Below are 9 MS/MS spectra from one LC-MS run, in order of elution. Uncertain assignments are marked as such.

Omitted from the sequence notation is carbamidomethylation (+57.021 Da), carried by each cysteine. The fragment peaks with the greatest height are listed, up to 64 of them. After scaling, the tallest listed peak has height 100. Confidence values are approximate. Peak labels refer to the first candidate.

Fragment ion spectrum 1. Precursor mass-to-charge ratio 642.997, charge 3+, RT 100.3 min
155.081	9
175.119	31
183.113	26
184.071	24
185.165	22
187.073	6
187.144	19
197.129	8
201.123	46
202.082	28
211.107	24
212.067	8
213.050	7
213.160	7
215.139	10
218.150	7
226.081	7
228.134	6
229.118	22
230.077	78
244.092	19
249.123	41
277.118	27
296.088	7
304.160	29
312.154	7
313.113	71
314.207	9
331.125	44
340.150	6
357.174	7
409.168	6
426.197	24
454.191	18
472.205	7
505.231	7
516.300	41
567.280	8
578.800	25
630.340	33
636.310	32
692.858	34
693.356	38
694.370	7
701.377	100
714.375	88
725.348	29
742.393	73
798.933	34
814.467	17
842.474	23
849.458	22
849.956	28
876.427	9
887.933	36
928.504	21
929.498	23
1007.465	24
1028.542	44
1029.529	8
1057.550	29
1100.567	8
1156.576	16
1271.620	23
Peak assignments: 175.119 y1 | 304.160 y2 | 714.375 y6 | 842.474 y7 | 1028.542 y9 | 578.800 y11++ | 1271.620 y12 | 636.310 y12++ | 692.858 y13++ | 742.393 y14++ | 798.933 y15++ | 849.458 y16++ | 230.077 b2 | 331.125 b3 | 212.067 b2-H2O | 213.050 b2-NH3 | 313.113 b3-H2O | 426.197 b4-H2O | 202.082 a2 | 185.165 int(IV-CO) | 187.073 int(GE) | 187.144 int(TI-CO) | 197.129 int(TI-H2O) | 201.123 int(LD-CO) | 213.160 int(IV) | 215.139 int(TI) | 229.118 int(LD) | 244.092 int(DGA) | 314.207 int(TIV) | 357.174 int(LDGA) | 693.356 y13++ 13C | 849.956 y16++ 13C
Proposed peptide: NDTIVLDGAGEKPAIEER
Estimated confidence: high, 99%
Mods: none | Cleavages seen: 11 of 17 | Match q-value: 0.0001

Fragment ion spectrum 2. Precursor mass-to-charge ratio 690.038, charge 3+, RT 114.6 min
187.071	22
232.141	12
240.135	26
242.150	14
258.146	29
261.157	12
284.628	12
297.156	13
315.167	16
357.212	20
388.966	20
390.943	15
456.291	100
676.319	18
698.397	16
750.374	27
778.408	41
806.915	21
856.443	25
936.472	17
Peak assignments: 456.291 y4 | 750.374 y14++ | 856.443 y16++ | 258.146 b3 | 357.212 b4 | 806.915 b16++ | 240.135 b3-H2O | 242.150 int(IGA)
Proposed peptide: ASVVVIGATNRPNSMDPALR
Estimated confidence: low, 60%

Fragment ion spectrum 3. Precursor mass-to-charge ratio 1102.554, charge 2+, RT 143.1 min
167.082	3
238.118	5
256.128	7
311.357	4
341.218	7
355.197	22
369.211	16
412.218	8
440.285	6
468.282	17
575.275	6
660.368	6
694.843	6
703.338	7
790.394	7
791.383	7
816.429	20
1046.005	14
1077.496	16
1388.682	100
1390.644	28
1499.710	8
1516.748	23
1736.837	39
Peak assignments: 790.394 y7 | 1077.496 y10 | 1388.682 y13 | 694.843 y13++ | 1516.748 y14 | 1736.837 y16 | 1046.005 y20++ | 369.211 b4 | 468.282 b5 | 816.429 b8 | 1499.710 y14-NH3 | 341.218 a4 | 440.285 a5 | 238.118 int(PSA-H2O) | 256.128 int(PSA) | 355.197 int(PSAV) | 412.218 int(PSAVG)
Proposed peptide: IPSAVGYQPTLATDMGGLQER
Estimated confidence: fairly high, 90%
Mods: none | Cleavages seen: 7 of 20 | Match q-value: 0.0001

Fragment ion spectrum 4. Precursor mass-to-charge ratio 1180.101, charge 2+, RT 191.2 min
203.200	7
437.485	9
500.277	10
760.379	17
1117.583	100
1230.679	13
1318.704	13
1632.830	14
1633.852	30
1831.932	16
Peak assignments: 760.379 y8 | 1117.583 y11 | 1632.830 y16 | 1831.932 y18
Proposed peptide: ELDGLAQTDVSLPFITADATGPK
Estimated confidence: low, 60%

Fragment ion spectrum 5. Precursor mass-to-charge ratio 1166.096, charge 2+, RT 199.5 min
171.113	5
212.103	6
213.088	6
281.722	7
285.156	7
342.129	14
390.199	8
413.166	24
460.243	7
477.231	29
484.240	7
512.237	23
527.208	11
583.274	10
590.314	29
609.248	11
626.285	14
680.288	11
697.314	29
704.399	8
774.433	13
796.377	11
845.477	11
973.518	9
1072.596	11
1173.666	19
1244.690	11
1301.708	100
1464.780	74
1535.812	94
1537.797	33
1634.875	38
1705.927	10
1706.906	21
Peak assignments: 390.199 y4 | 477.231 y5 | 590.314 y6 | 774.433 y8 | 845.477 y9 | 973.518 y10 | 1072.596 y11 | 1173.666 y12 | 1244.690 y13 | 1301.708 y14 | 1464.780 y15 | 1535.812 y16 | 1634.875 y17 | 1705.927 y18 | 171.113 b2 | 285.156 b3 | 626.285 b6 | 697.314 b7 | 796.377 b8 | 609.248 b6-NH3 | 680.288 b7-NH3 | 212.103 int(NP) | 213.088 int(PD) | 342.129 int(PDE) | 413.166 int(PDEA) | 512.237 int(PDEAV) | 583.274 int(PDEAVA)
Proposed peptide: GINPDEAVAYGATVQAAILSGADK
Estimated confidence: high, 99%
Mods: none | Cleavages seen: 16 of 23 | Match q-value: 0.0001

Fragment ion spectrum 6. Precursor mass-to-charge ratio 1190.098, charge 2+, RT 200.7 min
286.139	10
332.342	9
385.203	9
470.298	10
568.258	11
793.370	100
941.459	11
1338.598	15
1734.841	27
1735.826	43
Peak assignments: 568.258 y5 | 793.370 y8 | 1338.598 y14 | 1734.841 y18 | 941.459 y19++ | 286.139 int(IDG)
Proposed peptide: VIDGLFPSVLGGTCAVPGAFGCGK
Estimated confidence: fairly high, 90%
Mods: only the fixed ones | Cleavages seen: 5 of 23 | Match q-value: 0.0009

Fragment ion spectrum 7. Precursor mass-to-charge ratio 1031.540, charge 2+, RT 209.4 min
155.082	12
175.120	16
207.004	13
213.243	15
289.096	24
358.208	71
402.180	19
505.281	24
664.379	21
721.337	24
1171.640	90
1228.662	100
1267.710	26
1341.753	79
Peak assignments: 358.208 y4 | 505.281 y5 | 1171.640 y11 | 1228.662 y12 | 1341.753 y13 | 721.337 b6 | 155.082 int(GP) | 289.096 int(CQ) | 402.180 int(CQI)
Proposed peptide: GYVCQIIGPVLDIEFPGGK
Estimated confidence: fairly high, 90%
Mods: only the fixed ones | Cleavages seen: 5 of 18 | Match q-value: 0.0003

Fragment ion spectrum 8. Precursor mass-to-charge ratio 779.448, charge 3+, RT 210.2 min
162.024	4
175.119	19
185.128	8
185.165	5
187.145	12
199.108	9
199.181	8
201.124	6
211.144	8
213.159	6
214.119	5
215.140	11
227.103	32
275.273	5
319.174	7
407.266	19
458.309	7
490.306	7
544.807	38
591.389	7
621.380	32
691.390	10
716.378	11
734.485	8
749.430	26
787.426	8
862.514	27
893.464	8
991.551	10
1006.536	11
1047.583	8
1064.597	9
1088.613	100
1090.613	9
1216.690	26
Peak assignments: 175.119 y1 | 458.309 y4 | 621.380 y5 | 749.430 y6 | 862.514 y7 | 991.551 y8 | 1088.613 y9 | 544.807 y9++ | 185.128 b2 | 591.389 b6 | 185.165 int(LV-CO) | 187.145 int(TL-CO) | 199.108 int(EP-CO) | 201.124 int(VT) | 211.144 int(PL) | 213.159 int(LV) | 215.140 int(TL) | 227.103 int(EP) | 407.266 int(PPLV)
Proposed peptide: LAPPLVTLLNSEPEIQYVALR
Estimated confidence: fairly high, 90%
Mods: none | Cleavages seen: 9 of 20 | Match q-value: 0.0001

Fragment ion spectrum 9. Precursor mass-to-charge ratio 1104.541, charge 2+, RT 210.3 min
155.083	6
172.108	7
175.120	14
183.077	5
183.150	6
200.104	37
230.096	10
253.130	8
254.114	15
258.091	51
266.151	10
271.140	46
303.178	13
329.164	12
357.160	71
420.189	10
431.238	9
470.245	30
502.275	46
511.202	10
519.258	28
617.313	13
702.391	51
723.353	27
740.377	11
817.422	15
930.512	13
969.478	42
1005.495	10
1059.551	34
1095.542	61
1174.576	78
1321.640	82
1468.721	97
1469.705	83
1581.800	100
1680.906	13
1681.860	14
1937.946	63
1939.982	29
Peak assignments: 175.120 y1 | 303.178 y2 | 431.238 y3 | 502.275 y4 | 702.391 y6 | 817.422 y7 | 930.512 y8 | 1059.551 y9 | 1174.576 y10 | 1321.640 y11 | 1468.721 y12 | 1581.800 y13 | 1937.946 y16 | 969.478 y16++ | 200.104 b2 | 271.140 b3 | 740.377 b7 | 183.077 b2-NH3 | 253.130 b3-H2O | 254.114 b3-NH3 | 511.202 b5-NH3 | 723.353 b7-NH3 | 172.108 a2 | 1095.542 prec-H2O++ | 230.096 int(PC-CO) | 258.091 int(PC) | 357.160 int(PCV) | 470.245 int(PCVL) | 617.313 int(PCVLF)
Proposed peptide: QAAPCVLFFDELDSIAQQR
Estimated confidence: high, 99%
Mods: only the fixed ones | Cleavages seen: 14 of 18 | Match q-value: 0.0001

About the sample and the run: The study asks how marine diatoms respond at the proteome level to scarce zinc and cobalt, and identifies two Zn/Co responsive proteins (ZCRP-A and ZCRP-B). In this dataset, Thalassiosira pseudonana cultures grown with added zinc (no cobalt) or with a range of added cobalt (no zinc) were analysed by label-free global proteomics. Conditions of this sample: organism: Thalassiosira pseudonana; strain: CCMP1335; material: whole cells; treatment: zinc added (no cobalt); time: log phase; medium: EDTA-buffered trace metal seawater medium. Cleavage enzyme: trypsin. Acquisition instrument: Q Exactive.